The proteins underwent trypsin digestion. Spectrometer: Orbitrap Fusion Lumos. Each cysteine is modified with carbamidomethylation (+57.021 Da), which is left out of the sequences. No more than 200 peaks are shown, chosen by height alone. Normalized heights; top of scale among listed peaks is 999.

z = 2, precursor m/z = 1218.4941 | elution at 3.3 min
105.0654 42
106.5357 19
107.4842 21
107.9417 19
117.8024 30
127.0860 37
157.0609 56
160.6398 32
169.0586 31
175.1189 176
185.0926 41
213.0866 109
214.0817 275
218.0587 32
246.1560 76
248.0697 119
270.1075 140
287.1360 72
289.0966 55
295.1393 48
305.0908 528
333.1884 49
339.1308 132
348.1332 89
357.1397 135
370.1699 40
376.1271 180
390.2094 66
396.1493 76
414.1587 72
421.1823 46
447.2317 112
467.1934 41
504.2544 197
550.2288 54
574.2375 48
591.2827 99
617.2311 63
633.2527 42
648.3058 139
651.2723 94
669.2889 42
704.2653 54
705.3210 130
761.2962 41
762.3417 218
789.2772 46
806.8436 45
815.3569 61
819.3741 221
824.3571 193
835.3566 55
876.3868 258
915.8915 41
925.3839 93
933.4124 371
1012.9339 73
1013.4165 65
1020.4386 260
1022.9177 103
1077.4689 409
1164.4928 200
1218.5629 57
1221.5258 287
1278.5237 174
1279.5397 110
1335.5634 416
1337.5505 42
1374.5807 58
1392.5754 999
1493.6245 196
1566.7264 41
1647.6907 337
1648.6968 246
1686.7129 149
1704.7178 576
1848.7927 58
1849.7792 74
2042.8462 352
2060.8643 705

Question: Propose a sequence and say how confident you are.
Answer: SCGAPDGSGPGTGGGGSGSGGGGGGSGGGSAR
How sure: 99%

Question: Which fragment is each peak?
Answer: 175.1189 (y1), 246.1560 (y2), 333.1884 (y3), 390.2094 (y4), 447.2317 (y5), 504.2544 (y6), 591.2827 (y7), 648.3058 (y8), 705.3210 (y9), 762.3417 (y10), 819.3741 (y11), 876.3868 (y12), 933.4124 (y13), 1020.4386 (y14), 1077.4689 (y15), 1164.4928 (y16), 1221.5258 (y17), 1278.5237 (y18), 1335.5634 (y19), 1392.5754 (y20), 1493.6245 (y21), 1647.6907 (y23), 824.3571 (y23^2), 1704.7178 (y24), 1848.7927 (y26), 2060.8643 (y28), 248.0697 (b2), 305.0908 (b3), 376.1271 (b4), 789.2772 (b9), 574.2375 (y16-NH3^2), 1374.5807 (y20-H2O), 815.3569 (y23-H2O^2), 1686.7129 (y24-H2O), 915.8915 (y26-H2O^2), 2042.8462 (y28-H2O), 348.1332 (a4), 185.0926 (int. PD-CO), 213.0866 (int. PD), 218.0587 (int. CG), 270.1075 (int. PDG), 289.0966 (int. CGA), 357.1397 (int. PDGS), 370.1699 (int. PGTGG), 414.1587 (int. PDGSG), 1648.6968 (y23+i)

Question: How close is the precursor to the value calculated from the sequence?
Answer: The m/z calculates to 1218.4949, so the error is -0.6 ppm.